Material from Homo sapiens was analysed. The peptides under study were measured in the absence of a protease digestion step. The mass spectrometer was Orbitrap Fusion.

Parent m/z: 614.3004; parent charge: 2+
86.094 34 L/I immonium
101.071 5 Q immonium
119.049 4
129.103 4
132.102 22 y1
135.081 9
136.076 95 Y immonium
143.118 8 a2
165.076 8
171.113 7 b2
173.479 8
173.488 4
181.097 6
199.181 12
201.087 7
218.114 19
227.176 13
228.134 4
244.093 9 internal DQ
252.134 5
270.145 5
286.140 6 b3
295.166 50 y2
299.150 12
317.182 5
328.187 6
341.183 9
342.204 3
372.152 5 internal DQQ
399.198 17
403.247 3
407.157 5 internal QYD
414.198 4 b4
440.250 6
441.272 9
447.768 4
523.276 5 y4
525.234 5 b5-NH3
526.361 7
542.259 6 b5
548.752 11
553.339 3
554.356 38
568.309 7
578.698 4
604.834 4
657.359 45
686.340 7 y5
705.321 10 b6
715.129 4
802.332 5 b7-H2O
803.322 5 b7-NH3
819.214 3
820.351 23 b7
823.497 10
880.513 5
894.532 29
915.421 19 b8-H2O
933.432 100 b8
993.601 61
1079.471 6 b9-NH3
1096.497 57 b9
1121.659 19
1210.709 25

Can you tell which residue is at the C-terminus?
The residue is leucine or isoleucine (L/I).

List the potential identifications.
1) GLDQQYDIYL, near certain

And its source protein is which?
Activating signal cointegrator 1 complex subunit 3 (ASCC3, Q8N3C0), residues 2168 to 2177.

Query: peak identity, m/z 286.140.
m/z: 286.140 | Ion: b3 | Description: the first 3 residues (GLD), charge 1+

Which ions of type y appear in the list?
y1, y2, y4 and y5.

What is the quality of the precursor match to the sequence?
The computed m/z is 614.2982; the error is therefore +3.5 ppm.